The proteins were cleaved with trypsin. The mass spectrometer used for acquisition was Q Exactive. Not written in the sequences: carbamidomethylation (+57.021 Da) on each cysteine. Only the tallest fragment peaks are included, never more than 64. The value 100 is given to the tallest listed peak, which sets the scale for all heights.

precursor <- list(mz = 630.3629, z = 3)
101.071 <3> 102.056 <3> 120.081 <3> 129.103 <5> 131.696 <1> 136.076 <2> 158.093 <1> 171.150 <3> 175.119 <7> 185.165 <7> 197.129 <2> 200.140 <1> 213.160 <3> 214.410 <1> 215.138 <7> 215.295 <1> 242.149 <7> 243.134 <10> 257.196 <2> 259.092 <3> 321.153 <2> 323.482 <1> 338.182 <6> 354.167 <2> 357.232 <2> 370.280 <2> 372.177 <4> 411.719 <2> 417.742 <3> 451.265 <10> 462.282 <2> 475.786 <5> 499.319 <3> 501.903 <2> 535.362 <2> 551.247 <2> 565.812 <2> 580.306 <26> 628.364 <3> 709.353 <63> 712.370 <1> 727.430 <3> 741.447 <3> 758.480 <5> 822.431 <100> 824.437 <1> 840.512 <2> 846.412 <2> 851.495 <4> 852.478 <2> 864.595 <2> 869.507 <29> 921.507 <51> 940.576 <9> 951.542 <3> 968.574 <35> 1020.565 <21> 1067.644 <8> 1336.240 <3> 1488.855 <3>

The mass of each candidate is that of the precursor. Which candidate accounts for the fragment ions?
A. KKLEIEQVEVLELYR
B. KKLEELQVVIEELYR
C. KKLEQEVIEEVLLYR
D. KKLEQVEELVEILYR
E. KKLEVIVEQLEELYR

Chosen: B (KKLEELQVVIEELYR). Counting the matched b and y ions gives 13 for A, 18 for B, 9 for C, 7 for D and 12 for E.

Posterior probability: 99%
Fragment ions: Q immonium at 101.071 | E immonium at 102.056 | b2^2+ at 129.103 | Y immonium at 136.076 | y1-NH3 at 158.093 | y1 at 175.119 | internal VI-CO at 185.165 | internal VI at 213.160 | internal LE-CO at 215.138 | internal LQ at 242.149 | internal LE at 243.134 | b2 at 257.196 | internal EE at 259.092 | y2-NH3 at 321.153 | y2 at 338.182 | internal LEE-H2O at 354.167 | b3 at 370.280 | internal LEE at 372.177 | y6^2+ at 411.719 | y3 at 451.265 | b8-H2O^2+ at 475.786 | b4 at 499.319 | y9-H2O^2+ at 565.812 | y4 at 580.306 | b5 at 628.364 | y5 at 709.353 | b6 at 741.447 | y6 at 822.431 | b7-H2O at 851.495 | b7-NH3 at 852.478 | b7 at 869.507 | y7 at 921.507 | a8 at 940.576 | b8-NH3 at 951.542 | b8 at 968.574 | y8 at 1020.565 | b9 at 1067.644